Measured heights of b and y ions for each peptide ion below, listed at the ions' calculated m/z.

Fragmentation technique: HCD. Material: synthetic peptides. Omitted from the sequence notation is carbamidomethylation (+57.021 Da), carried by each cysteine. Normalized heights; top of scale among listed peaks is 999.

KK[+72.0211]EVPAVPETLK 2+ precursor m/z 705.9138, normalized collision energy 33
147.113 215 y1
260.197 253 y2
329.218 192 b2
361.245 138 y3
458.261 115 b3
557.329 259 b4
587.340 943 y5
641.866 23 y11^2+
686.408 63 y6
725.419 129 b6
757.445 44 y7
824.488 482 b7
854.498 999 y8
953.567 201 y9
1050.583 49 b9
1082.609 238 y10
1151.631 55 b10
1264.715 33 b11
1282.725 165 y11

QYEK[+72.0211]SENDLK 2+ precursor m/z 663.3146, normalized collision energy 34
147.113 520 y1
260.197 517 y2
292.129 110 b2
375.224 118 y3
421.172 145 b3
453.232 64 y7^2+
489.267 219 y4
618.309 222 y5
705.341 999 y6
905.457 456 y7
1034.500 420 y8
1197.563 65 y9

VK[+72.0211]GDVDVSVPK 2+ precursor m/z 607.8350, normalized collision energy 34
147.113 152 y1
244.166 999 y2
300.192 281 b2
343.234 80 y3
357.213 71 b3
430.266 110 y4
472.240 91 b4
529.334 99 y5
558.301 166 y10^2+
571.309 33 b5
644.361 71 y6
686.336 93 b6
743.430 78 y7
858.457 79 y8
872.436 37 b8
915.478 668 y9
1115.594 90 y10

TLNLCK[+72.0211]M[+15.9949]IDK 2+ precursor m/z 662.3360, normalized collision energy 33
147.113 999 y1
215.139 772 b2
262.140 261 y2
329.182 396 b3
375.224 104 y3
442.266 71 b4
522.259 230 y4
722.375 317 y5

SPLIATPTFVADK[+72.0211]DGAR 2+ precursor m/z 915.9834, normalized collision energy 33
175.119 145 y1
185.092 203 b2
298.176 582 b3
303.178 317 y3
411.260 174 b4
418.204 20 y4
482.297 138 b5
583.345 35 b6
618.321 225 y5
733.348 46 y6
804.385 112 y7
903.453 79 y8
1050.521 55 y9
1151.569 54 y10
1248.622 999 y11
1349.670 335 y12
1420.707 484 y13
1533.791 86 y14
1646.875 28 y15

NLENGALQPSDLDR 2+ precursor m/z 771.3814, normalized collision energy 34
175.119 219 y1
228.134 229 b2
290.146 33 y2
357.177 141 b3
403.230 189 y3
518.257 27 y4
528.241 53 b5
599.278 32 b6
605.289 44 y5
702.342 999 y6
712.362 12 b7
830.400 208 y7
943.484 350 y8
1014.521 108 y9
1071.543 267 y10
1185.586 421 y11
1314.628 228 y12